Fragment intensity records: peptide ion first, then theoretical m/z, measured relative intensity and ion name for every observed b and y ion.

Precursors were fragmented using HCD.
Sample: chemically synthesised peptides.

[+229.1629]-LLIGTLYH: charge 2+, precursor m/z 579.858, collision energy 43
<pre>
[156.077,999] <y1>
[319.140,60] <y2>
[343.254,180] <b1>
[456.338,250] <b2>
[569.422,140] <b3>
[626.444,220] <b4>
[727.492,250] <b5>
[840.576,30] <b6>
[1003.639,10] <b7>
</pre>

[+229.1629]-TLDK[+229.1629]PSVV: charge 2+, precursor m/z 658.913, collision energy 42
<pre>
[217.155,30] <y2>
[331.218,320] <b1>
[401.239,80] <y4>
[444.302,160] <b2>
[458.797,220] <b4(2+)>
[507.323,50] <b5(2+)>
[550.839,270] <b6(2+)>
[559.329,999] <b3>
[600.374,90] <b7(2+)>
[758.497,370] <y5>
[873.524,60] <y6>
[916.587,20] <b4>
[986.608,50] <y7>
[1013.640,20] <b5>
</pre>

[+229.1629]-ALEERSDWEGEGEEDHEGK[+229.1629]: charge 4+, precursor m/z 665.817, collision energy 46
<pre>
[301.207,200] <b1>
[350.203,120] <y4(2+)>
[376.276,190] <y1>
[407.716,30] <y5(2+)>
[414.291,180] <b2>
[414.742,80] <b5(2+)>
[433.297,999] <y2>
[458.258,30] <b6(2+)>
[515.772,529] <b7(2+)>
[543.334,230] <b3>
[562.340,689] <y3>
[565.270,30] <y8(2+)>
[608.812,90] <b8(2+)>
[672.377,80] <b4>
[673.333,140] <b9(2+)>
[699.399,100] <y4>
[701.844,100] <b10(2+)>
[766.365,130] <b11(2+)>
[794.876,130] <b12(2+)>
[814.426,30] <y5>
[859.397,110] <b13(2+)>
[923.918,30] <b14(2+)>
[981.432,80] <b15(2+)>
[1030.537,50] <b7>
</pre>

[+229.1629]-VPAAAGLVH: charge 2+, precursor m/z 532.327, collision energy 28
<pre>
[156.077,999] <y1>
[255.145,220] <y2>
[329.239,240] <b1>
[368.229,10] <y3>
[425.251,30] <y4>
[496.288,20] <y5>
[497.328,20] <b3>
[568.366,60] <b4>
[639.403,60] <b5>
[696.424,340] <b6>
[735.415,130] <y8>
[809.508,500] <b7>
[908.577,569] <b8>
</pre>

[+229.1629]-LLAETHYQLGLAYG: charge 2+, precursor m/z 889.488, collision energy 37
<pre>
[239.103,54] <y2>
[343.254,163] <b1>
[456.338,98] <b2>
[527.375,109] <b3>
[529.298,597] <b7(2+)>
[593.329,999] <y6>
[649.869,228] <b9(2+)>
[656.418,358] <b4>
[678.380,510] <b10(2+)>
[734.922,54] <b11(2+)>
[757.466,804] <b5>
[770.440,33] <b12(2+)>
[894.525,293] <b6>
[1057.588,87] <b7>
[1185.646,22] <b8>
</pre>

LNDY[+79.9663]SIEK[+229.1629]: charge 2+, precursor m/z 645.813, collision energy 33
<pre>
[228.134,190] <b2>
[343.161,220] <b3>
[376.276,569] <y1>
[505.318,999] <y2>
[532.249,20] <y6(2+)>
[586.191,80] <b4>
[589.271,50] <y7(2+)>
[618.402,390] <y3>
[673.223,30] <b5>
[705.434,579] <y4>
[948.464,140] <y5>
[1063.491,240] <y6>
</pre>

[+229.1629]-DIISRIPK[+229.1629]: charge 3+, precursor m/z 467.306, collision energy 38
<pre>
[237.168,160] <y2(2+)>
[345.197,280] <b1>
[371.760,30] <y4(2+)>
[376.276,240] <y1>
[407.753,490] <b5(2+)>
[415.276,40] <y5(2+)>
[458.281,330] <b2>
[464.295,50] <b6(2+)>
[471.819,50] <y6(2+)>
[473.328,999] <y2>
[528.361,390] <y7(2+)>
[571.365,250] <b3>
[658.397,100] <b4>
</pre>

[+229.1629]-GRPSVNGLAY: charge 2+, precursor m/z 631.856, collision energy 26
<pre>
[182.081,130] <y1>
[253.118,140] <y2>
[420.748,80] <b6(2+)>
[443.293,50] <b2>
[449.259,140] <b7(2+)>
[505.801,619] <b8(2+)>
[541.319,999] <b9(2+)>
[726.446,40] <b5>
[820.420,50] <y8>
[840.489,30] <b6>
[897.510,70] <b7>
[1010.594,200] <b8>
[1081.632,70] <b9>
</pre>

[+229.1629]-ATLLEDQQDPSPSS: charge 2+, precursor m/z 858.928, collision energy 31
<pre>
[193.082,50] <y2>
[290.135,999] <y3>
[301.207,30] <b1>
[377.167,80] <y4>
[402.255,40] <b2>
[474.219,310] <y5>
[515.339,120] <b3>
[589.246,110] <y6>
[628.423,190] <b4>
[757.466,220] <b5>
[872.493,280] <b6>
[1000.551,180] <b7>
[1128.610,220] <b8>
[1243.637,859] <b9>
[1340.690,20] <b10>
[1427.722,280] <b11>
</pre>

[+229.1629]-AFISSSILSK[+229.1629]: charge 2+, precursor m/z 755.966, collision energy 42
<pre>
[301.207,899] <b1>
[376.276,509] <y1>
[448.276,999] <b2>
[463.308,509] <y2>
[561.360,370] <b3>
[576.392,420] <y3>
[648.392,210] <b4>
[689.476,90] <y4>
[735.424,180] <b5>
[776.508,120] <y5>
[822.456,370] <b6>
[863.540,150] <y6>
[935.540,150] <b7>
[950.572,280] <y7>
[1048.624,70] <b8>
[1063.656,70] <y8>
[1135.656,30] <b9>
[1210.724,60] <y9>
</pre>

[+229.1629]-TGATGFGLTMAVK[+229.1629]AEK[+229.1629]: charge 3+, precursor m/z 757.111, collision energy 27
<pre>
[331.218,450] <b1>
[376.276,999] <y1>
[388.239,130] <b2>
[459.276,370] <b3>
[467.310,569] <y4(2+)>
[505.318,410] <y2>
[516.845,450] <y5(2+)>
[552.363,290] <y6(2+)>
[560.324,270] <b4>
[576.355,589] <y3>
[617.346,90] <b5>
[617.883,320] <y7(2+)>
[668.407,290] <y8(2+)>
[724.949,130] <y9(2+)>
[753.460,370] <y10(2+)>
[764.414,180] <b6>
[821.435,110] <b7>
[826.994,110] <y11(2+)>
[847.489,549] <b13(2+)>
[855.505,220] <y12(2+)>
[883.008,260] <b14(2+)>
[906.029,270] <y13(2+)>
[933.613,210] <y4>
[941.547,100] <y14(2+)>
[947.529,330] <b15(2+)>
[970.058,290] <y15(2+)>
[1032.682,60] <y5>
[1035.567,60] <b9>
[1103.719,120] <y6>
</pre>

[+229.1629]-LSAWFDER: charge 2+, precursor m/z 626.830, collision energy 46
<pre>
[175.119,649] <y1>
[304.162,999] <y2>
[343.254,220] <b1>
[419.188,30] <y3>
[430.286,360] <b2>
[501.323,390] <b3>
[566.257,20] <y4>
[687.403,120] <b4>
[752.336,20] <y5>
[823.373,20] <y6>
[834.471,20] <b5>
[910.405,40] <y7>
[949.498,40] <b6>
</pre>

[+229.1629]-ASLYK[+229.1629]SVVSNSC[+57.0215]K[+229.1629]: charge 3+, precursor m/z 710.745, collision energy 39
<pre>
[301.207,500] <b1>
[376.276,571] <y1>
[388.239,642] <b2>
[501.323,500] <b3>
[511.326,357] <b5(2+)>
[536.306,357] <y2>
[554.842,999] <b6(2+)>
[604.376,714] <b7(2+)>
[623.338,357] <y3>
[653.910,357] <b8(2+)>
[664.387,357] <b4>
[697.426,143] <b9(2+)>
[733.924,71] <y9(2+)>
[737.381,285] <y4>
[754.448,143] <b10(2+)>
[797.964,71] <b11(2+)>
[815.455,143] <y10(2+)>
[824.413,714] <y5>
[871.997,71] <y11(2+)>
[915.513,143] <y12(2+)>
[923.482,428] <y6>
[1021.645,71] <b5>
[1109.582,214] <y8>
</pre>

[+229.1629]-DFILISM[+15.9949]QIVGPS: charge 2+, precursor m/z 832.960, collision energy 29
<pre>
[203.103,959] <y2>
[260.124,509] <y3>
[359.193,190] <y4>
[605.350,220] <b3>
[718.434,360] <b4>
[831.518,999] <b5>
[918.550,280] <b6>
[1065.585,220] <b7>
[1193.644,330] <b8>
[1306.728,270] <b9>
[1405.796,170] <b10>
[1462.818,170] <b11>
</pre>